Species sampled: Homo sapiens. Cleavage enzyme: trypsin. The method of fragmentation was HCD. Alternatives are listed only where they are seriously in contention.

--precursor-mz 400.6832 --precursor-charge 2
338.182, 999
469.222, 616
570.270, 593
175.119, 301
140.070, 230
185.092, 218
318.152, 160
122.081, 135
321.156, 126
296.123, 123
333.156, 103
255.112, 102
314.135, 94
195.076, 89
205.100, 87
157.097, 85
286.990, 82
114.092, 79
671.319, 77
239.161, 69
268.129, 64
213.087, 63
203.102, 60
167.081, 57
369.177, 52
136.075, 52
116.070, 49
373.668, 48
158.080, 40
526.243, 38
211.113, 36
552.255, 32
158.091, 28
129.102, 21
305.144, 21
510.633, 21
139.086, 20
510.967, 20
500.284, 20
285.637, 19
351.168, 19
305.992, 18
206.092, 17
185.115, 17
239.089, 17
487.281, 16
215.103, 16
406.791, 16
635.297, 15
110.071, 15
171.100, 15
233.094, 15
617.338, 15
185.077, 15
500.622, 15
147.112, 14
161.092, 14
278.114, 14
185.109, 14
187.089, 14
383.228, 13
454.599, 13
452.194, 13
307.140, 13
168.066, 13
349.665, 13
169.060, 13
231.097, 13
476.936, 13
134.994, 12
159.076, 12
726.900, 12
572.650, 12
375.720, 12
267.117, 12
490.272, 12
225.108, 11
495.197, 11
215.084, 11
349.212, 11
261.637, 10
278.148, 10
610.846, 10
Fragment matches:
mz,ion
175.119,y(1) +R
338.182,y(2) +Y
469.222,y(3) +M
570.270,y(4) +T
285.637,y(4)++
671.319,y(5) +T
231.097,b(2) +ET
158.091,y(1)-NH3
321.156,y(2)-NH3
452.194,y(3)-NH3
552.255,y(4)-H2O
213.087,b(2)-H2O
314.135,b(3)-H2O
203.102,a(2)
205.100,internal TM-CO
215.084,internal TM-H2O
233.094,internal TM
136.075,Imm-Y
Sequences that fit:
* ETTMYR - 0.99
PTMs: none | Elemental formula: C33H53N9O12S | Matched intensity: 56% | Backbone bonds with an ion: 5 of 5 | Neutral mass: 799.352 Da | Order not fixed by the main ion series: none